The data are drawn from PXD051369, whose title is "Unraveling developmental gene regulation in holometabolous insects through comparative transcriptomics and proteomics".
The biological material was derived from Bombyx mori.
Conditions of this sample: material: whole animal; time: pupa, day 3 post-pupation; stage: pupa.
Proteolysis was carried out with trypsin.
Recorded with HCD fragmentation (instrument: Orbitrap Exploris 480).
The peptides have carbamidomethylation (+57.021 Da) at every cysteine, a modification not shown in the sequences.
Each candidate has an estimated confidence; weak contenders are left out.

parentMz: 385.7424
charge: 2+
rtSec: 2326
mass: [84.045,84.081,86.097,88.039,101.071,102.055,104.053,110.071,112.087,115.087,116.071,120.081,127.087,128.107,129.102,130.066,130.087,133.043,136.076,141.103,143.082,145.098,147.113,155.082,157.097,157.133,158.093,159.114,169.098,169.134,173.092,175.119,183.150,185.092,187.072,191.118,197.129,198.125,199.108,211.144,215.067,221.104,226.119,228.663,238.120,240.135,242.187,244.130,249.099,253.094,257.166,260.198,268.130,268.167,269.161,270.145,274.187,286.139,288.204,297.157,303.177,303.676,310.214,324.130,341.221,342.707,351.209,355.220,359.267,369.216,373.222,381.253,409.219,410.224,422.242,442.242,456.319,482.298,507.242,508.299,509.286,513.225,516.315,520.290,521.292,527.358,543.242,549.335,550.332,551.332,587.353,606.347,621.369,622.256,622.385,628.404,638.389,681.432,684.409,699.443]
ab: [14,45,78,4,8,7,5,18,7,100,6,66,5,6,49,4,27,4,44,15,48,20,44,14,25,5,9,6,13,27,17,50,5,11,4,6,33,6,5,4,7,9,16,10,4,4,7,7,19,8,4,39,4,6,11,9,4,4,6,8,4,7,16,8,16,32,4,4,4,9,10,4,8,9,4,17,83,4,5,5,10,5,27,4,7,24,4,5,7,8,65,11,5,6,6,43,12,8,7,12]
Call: AATAPVLK, 0.99
Mods: none | Formula: C35H63N9O10 | Monoisotopic mass: 769.4698 Da | Matched intensity: 45% | Cleavages seen: 7 of 7 | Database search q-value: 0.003 | Specificity: one end was not made by the enzyme
Labelled peaks:
y1 +K	147.11
y2 +L	260.20
y3 +V	359.27
y4 +P	456.32
y4 2+	228.66
y5 +A	527.36
y6 +T	628.40
y7 +A	699.44
b2 +AA	143.08
b3 +T	244.13
y1-H2O	129.10
y1-NH3	130.09
y2-H2O	242.19
y7-H2O	681.43
y7-H2O 2+	341.22
b3-H2O	226.12
b4-H2O	297.16
a2	115.09
internal APV	268.17
internal TAP	270.15
internal PVL	310.21
internal TAPV	369.22
internal APVL	381.25
imm. K-NH3	84.08
imm. L/I	86.10